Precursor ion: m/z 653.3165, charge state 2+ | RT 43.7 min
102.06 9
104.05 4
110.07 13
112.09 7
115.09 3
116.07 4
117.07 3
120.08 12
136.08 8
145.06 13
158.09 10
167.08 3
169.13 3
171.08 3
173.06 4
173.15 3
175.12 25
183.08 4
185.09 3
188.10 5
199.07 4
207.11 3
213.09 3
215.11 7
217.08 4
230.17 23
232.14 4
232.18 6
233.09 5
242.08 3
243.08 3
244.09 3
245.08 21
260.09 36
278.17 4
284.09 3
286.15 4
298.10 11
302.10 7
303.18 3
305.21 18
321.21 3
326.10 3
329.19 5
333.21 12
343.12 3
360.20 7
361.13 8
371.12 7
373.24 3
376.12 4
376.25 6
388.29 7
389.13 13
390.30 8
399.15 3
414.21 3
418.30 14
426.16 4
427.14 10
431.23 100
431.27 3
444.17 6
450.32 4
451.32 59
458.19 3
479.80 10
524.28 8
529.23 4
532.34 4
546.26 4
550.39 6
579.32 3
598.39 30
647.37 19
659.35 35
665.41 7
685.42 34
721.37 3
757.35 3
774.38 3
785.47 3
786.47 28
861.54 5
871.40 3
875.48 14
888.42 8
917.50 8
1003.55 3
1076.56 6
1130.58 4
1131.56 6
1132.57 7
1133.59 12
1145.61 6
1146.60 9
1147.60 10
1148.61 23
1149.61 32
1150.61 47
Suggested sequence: SGDEMTSFK(tmtpro)
Estimated probability: 99%
PTMs: a TMTpro tag on K9
Elemental formula: C49[13C]7H89N11[15N]2O20S
Calculated mass: 1304.6243 Da
Precursor mass error: -4.5 ppm
Explained intensity: 29%
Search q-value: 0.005
Order taken from the database: S1-G2
Peak labels: 451.32 = y1 | 598.39 = y2 | 685.42 = y3 | 786.47 = y4 | 917.50 = y5 | 145.06 = b2 | 260.09 = b3 | 389.13 = b4 | 242.08 = b3-H2O | 371.12 = b4-H2O | 117.07 = a2 | 361.13 = a4 | 284.09 = int GDE-H2O | 302.10 = int GDE | 376.12 = int DEM | 102.06 = imm(E) | 104.05 = imm(M) | 120.08 = imm(F) | 305.21 = intact tag

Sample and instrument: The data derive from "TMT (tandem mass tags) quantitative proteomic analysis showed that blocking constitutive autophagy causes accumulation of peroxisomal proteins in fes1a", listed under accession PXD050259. The sample was prepared from Arabidopsis thaliana. Experimental condition: material: seedlings; medium: MS solid medium. For digestion, trypsin was used. The peptide ions were fragmented by HCD; the mass spectrometer was Q Exactive HF.